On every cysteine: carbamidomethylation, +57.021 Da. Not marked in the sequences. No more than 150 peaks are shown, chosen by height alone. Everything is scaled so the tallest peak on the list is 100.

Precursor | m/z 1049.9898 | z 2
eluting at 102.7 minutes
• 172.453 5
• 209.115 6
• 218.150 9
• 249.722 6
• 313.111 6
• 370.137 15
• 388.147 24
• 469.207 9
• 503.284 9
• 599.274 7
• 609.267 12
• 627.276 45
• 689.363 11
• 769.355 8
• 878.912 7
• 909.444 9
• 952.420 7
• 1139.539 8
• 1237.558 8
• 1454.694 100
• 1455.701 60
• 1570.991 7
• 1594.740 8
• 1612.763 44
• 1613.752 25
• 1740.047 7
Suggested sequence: GSDGAVGTPAFTEGYWVADAK
Probability: 0.90
Theoretical neutral mass: 2097.9643 Da
Precursor error: +0.3 ppm
Bonds covered: 8 of 20
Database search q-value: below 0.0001
From protein: Catecholate siderophore receptor Fiu (fiu, Q8X7W7)
Protein positions: 690-710
Assignments: 218.150 y2, 503.284 y5, 689.363 y6, 909.444 y8, 1139.539 y10, 1454.694 y13, 1612.763 y15, 388.147 b5, 370.137 b5-H2O, 469.207 b6-H2O, 627.276 b8-H2O, 1455.701 y13 isotope

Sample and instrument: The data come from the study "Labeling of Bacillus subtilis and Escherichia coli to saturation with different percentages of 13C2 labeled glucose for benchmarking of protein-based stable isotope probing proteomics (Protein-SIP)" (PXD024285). The study's record names Escherichia coli and Bacillus subtilis subsp. subtilis 6051-HGW. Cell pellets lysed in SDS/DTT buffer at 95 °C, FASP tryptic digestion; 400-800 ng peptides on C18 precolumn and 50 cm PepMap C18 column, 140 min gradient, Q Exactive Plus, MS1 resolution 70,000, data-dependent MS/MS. Sample conditions: strain: K12; material: cells; medium: M9 minimal medium with glucose; treatment: glucose-2-13C labeling; dose: 0% 13C2 glucose (natural abundance). The protease used was trypsin. Precursors were fragmented using HCD; instrument: Q Exactive Plus.